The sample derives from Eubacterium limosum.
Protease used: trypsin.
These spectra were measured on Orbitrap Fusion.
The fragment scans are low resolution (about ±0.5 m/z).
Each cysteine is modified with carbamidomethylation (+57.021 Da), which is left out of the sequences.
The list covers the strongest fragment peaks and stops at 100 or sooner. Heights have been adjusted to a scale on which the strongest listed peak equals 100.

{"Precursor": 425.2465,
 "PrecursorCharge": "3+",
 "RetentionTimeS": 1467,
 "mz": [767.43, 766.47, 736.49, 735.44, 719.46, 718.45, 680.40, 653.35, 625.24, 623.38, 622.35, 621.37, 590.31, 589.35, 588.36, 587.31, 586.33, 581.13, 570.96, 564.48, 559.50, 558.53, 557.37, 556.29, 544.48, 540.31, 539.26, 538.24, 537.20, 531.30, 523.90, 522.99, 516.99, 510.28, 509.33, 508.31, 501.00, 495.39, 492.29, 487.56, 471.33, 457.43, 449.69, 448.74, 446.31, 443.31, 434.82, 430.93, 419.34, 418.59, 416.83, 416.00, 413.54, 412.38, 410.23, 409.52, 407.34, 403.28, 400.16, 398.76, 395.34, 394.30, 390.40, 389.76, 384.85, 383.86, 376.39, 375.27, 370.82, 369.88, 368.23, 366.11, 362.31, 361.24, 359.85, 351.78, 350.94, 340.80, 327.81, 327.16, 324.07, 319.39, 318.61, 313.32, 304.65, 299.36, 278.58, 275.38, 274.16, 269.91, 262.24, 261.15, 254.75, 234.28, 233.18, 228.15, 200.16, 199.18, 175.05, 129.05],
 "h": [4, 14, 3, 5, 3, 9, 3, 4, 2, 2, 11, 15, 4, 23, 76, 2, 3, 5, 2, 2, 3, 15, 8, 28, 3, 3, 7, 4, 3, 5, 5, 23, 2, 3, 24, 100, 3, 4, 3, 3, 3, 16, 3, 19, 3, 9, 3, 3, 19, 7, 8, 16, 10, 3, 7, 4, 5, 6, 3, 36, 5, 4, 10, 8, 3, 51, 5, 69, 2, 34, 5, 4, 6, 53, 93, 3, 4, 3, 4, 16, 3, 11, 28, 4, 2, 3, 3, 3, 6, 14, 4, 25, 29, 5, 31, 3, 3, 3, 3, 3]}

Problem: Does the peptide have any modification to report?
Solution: No modifications to list.

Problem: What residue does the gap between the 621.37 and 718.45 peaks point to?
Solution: The two peaks differ by 97.08; this matches proline (P), residue mass 97.05.

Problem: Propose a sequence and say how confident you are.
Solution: LKENAPLFSVR
Match confidence: very high, 99%

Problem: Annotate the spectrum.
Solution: y1 +R (175.05); y2 +V (274.16); y3 +S (361.24); y4 +F (508.31); y4^2 (254.75); y5 +L (621.37); y6 +P (718.45); y6^2 (359.85); b5 (556.29); b6 +P (653.35); b6^2 (327.16); b7 +L (766.47); b7^2 (383.86); b8^2 +F (457.43); y8-H2O^2 (443.31); b5-H2O^2 (269.91); b8-NH3^2 or b8-H2O^2 (448.74); prec-H2O^3 (419.34); y3+i (362.31); y4+i (509.33); b5+i (557.37); y6+i (719.46); b7+i (767.43)

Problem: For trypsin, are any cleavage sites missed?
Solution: Missed sites: 1, after K2.

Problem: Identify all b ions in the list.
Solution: b5, b6, b7 and b8.

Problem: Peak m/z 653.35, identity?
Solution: The peak at m/z 653.35 is b6: the first 6 residues (LKENAP), charge 1+.

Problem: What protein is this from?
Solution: Glycerol dehydratase (B2M23_06155, A0AAC9QSM3), residues 80 to 90.